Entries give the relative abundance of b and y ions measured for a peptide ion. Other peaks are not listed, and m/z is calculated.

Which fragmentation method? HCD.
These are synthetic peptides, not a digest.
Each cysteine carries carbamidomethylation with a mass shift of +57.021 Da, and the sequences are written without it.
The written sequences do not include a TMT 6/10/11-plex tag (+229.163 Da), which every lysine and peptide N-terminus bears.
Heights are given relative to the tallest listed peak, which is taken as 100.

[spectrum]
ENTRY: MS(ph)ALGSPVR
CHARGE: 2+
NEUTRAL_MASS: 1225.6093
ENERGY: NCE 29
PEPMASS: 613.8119
m/z | norm. int. | Ion
175.1190 | 100 | y1
361.2107 | 39 | b1
371.2401 | 42 | y3
458.2722 | 25 | y4
515.2936 | 56 | y5
528.2090 | 35 | b2
599.2462 | 7 | b3
628.3777 | 29 | y6
699.4148 | 86 | y7
712.3302 | 27 | b4
769.3517 | 9 | b5
866.4131 | 4 | y8
1052.5049 | 16 | b8

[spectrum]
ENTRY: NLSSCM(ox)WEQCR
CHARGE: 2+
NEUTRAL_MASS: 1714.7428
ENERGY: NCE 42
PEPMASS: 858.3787
m/z | norm. int. | Ion
175.1190 | 45 | y1
335.1496 | 15 | y2
344.2131 | 100 | b1
457.2972 | 42 | b2
463.2082 | 34 | y3
544.3292 | 29 | b3
592.2508 | 11 | y4
631.3613 | 24 | b4
778.3301 | 18 | y5
791.3919 | 33 | b5
938.4273 | 5 | b6

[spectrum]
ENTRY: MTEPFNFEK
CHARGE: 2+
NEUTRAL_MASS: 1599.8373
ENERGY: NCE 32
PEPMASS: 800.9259
m/z | norm. int. | Ion
361.2107 | 44 | b1
376.2757 | 44 | y1
462.2584 | 27 | b2
505.3183 | 18 | y2
505.7791 | 5 | y6++
591.3010 | 97 | b3
652.3867 | 20 | y3
688.3537 | 6 | b4
766.4297 | 19 | y4
835.4221 | 11 | b5
913.4981 | 8 | y5
949.4651 | 16 | b6
1010.5508 | 100 | y6
1096.5334 | 9 | b7
1139.5934 | 13 | y7
1225.5760 | 17 | b8
1240.6411 | 28 | y8

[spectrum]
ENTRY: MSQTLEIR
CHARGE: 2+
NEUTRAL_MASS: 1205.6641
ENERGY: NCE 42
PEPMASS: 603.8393
m/z | norm. int. | Ion
175.1190 | 99 | y1
288.2030 | 100 | y2
361.2107 | 26 | b1
417.2456 | 4 | y3
448.2427 | 15 | b2
530.3297 | 5 | y4
576.3013 | 33 | b3
631.3774 | 4 | y5
677.3490 | 51 | b4
759.4359 | 3 | y6
790.4330 | 21 | b5
846.4680 | 15 | y7
919.4756 | 26 | b6
1032.5597 | 6 | b7

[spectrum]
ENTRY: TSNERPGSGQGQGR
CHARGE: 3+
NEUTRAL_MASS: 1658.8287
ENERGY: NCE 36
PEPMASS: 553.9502
m/z | norm. int. | Ion
175.1190 | 18 | y1
331.2179 | 9 | b1
409.2219 | 74 | b5++
417.2205 | 7 | y4
422.2070 | 32 | y9++
500.2576 | 29 | y10++
532.2928 | 30 | b3
558.2858 | 15 | b9++
602.3005 | 7 | y6
621.8004 | 5 | y12++
622.3151 | 23 | b10++
650.8258 | 20 | b11++
661.3354 | 31 | b4
665.3163 | 15 | y13++
689.3325 | 10 | y7
714.8551 | 36 | b12++
743.3658 | 42 | b13++
746.3540 | 17 | y8
843.4067 | 100 | y9

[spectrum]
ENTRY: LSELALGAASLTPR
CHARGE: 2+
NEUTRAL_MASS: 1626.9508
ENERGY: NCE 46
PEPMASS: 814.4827
m/z | norm. int. | Ion
175.1190 | 38 | y1
272.1717 | 46 | y2
343.2543 | 49 | b1
373.2194 | 11 | y3
430.2863 | 37 | b2
486.3035 | 10 | y4
559.3289 | 95 | b3
573.3355 | 6 | y5
672.4130 | 76 | b4
743.4501 | 100 | b5
772.4312 | 10 | y8
856.5341 | 17 | b6
885.5153 | 7 | y9
913.5556 | 33 | b7
956.5524 | 10 | y10
984.5927 | 14 | b8
1055.6299 | 5 | b9
1069.6365 | 8 | y11
1142.6619 | 2 | b10
1198.6790 | 2 | y12
1285.7111 | 5 | y13

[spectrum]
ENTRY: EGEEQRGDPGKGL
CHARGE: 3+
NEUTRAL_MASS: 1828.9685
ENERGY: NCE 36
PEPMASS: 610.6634
m/z | norm. int. | Ion
350.7314 | 8 | y5++
359.2128 | 4 | b1
479.7432 | 5 | b6++
545.2769 | 5 | b3
565.7674 | 100 | b8++
578.8354 | 13 | y9++
603.4027 | 3 | y4
643.3568 | 1 | y10++
674.3195 | 9 | b4
700.4555 | 41 | y5
736.3887 | 2 | y12++
802.3781 | 1 | b5
872.5039 | 1 | y7
1130.5276 | 2 | b8

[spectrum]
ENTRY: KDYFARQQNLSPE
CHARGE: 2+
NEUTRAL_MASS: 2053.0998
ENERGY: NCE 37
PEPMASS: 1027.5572
m/z | norm. int. | Ion
148.0604 | 4 | y1
245.1132 | 100 | y2
332.1452 | 15 | y3
587.4281 | 36 | b1
620.3661 | 18 | b6++
684.3954 | 21 | b7++
702.4550 | 99 | b2
748.4247 | 13 | b8++
805.4462 | 39 | b9++
861.9882 | 13 | b10++
865.5184 | 12 | b3
905.5042 | 22 | b11++
954.0306 | 5 | b12++
971.4905 | 8 | y8
1012.5868 | 15 | b4
1042.5276 | 9 | y9
1083.6239 | 15 | b5
1189.5961 | 9 | y10
1352.6593 | 43 | y11
1467.6863 | 6 | y12

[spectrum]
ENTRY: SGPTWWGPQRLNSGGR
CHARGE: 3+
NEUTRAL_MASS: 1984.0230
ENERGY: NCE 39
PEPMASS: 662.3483
m/z | norm. int. | Ion
175.1190 | 73 | y1
232.1404 | 6 | y2
289.1619 | 13 | y3
317.2022 | 38 | b1
374.2237 | 36 | b2
376.1939 | 16 | y4
490.2368 | 24 | y5
492.7703 | 14 | y9++
521.2811 | 19 | y10++
572.3242 | 100 | b4
603.3209 | 37 | y6
614.3207 | 23 | y11++
691.8620 | 20 | b10++
707.3604 | 14 | y12++
758.4034 | 87 | b5
759.4220 | 29 | y7
805.4255 | 12 | b12++
806.4106 | 20 | y14++
834.9213 | 33 | y15++
905.9630 | 38 | b15++
944.4828 | 17 | b6
1001.5042 | 15 | b7

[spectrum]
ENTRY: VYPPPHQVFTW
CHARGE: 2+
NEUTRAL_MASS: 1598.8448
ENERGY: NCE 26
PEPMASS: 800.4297
m/z | norm. int. | Ion
205.0972 | 1 | y1
306.1448 | 4 | y2
329.2386 | 7 | b1
453.2133 | 2 | y3
460.7632 | 19 | b6++
492.3019 | 19 | b2
524.7925 | 100 | b7++
574.3267 | 100 | b8++
589.3547 | 5 | b3
647.8609 | 61 | b9++
680.3402 | 3 | y5
686.4075 | 2 | b4
698.3848 | 33 | b10++
817.3992 | 1 | y6
914.4519 | 2 | y7
920.5192 | 17 | b6
1011.5047 | 3 | y8
1048.5778 | 5 | b7
1108.5575 | 11 | y9
1147.6461 | 3 | b8
1271.6207 | 4 | y10
1294.7146 | 1 | b9